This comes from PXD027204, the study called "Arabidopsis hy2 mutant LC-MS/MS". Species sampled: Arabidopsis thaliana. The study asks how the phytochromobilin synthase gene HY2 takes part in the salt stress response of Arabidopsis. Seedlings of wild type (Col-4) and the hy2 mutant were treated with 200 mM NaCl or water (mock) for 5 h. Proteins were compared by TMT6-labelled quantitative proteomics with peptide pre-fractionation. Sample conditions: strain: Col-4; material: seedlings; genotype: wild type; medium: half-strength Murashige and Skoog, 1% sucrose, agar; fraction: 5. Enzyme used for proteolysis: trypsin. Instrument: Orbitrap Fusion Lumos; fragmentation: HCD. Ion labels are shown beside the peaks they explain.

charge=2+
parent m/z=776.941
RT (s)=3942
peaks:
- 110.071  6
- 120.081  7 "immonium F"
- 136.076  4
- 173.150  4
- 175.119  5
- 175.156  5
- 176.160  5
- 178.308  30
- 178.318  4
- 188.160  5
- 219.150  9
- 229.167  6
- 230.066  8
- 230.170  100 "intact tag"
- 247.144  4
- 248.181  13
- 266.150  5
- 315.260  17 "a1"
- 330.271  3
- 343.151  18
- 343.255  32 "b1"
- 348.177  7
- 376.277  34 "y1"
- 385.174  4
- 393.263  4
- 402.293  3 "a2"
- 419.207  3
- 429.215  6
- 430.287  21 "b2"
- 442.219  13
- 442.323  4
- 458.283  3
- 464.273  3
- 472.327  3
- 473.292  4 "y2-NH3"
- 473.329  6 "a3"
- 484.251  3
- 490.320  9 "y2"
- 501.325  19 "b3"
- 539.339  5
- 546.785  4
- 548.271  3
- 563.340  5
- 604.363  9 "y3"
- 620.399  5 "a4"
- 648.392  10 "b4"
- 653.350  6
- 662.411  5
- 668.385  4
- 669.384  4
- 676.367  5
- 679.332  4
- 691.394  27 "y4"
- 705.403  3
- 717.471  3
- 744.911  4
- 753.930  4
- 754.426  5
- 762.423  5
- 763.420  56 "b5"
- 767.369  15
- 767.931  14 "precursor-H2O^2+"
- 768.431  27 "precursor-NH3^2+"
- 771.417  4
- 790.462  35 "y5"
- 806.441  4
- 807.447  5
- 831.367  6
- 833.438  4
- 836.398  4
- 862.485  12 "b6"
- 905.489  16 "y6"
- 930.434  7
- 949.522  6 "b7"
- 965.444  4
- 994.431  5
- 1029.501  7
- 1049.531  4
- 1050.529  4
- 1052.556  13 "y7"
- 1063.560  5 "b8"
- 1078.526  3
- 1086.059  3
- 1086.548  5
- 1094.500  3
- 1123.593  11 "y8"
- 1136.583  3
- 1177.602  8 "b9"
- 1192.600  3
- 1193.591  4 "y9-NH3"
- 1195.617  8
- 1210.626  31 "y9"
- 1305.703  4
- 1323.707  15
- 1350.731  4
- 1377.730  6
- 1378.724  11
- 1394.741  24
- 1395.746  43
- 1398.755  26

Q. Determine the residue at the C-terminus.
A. K, that is, lysine.

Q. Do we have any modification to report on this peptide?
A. Yes. On the peptide: a TMT 6/10/11-plex tag on the N-terminus and a TMT 6/10/11-plex tag on K10.

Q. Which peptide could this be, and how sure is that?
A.
1. (+229.16)-LSAFDVSNNK(+229.16), 99%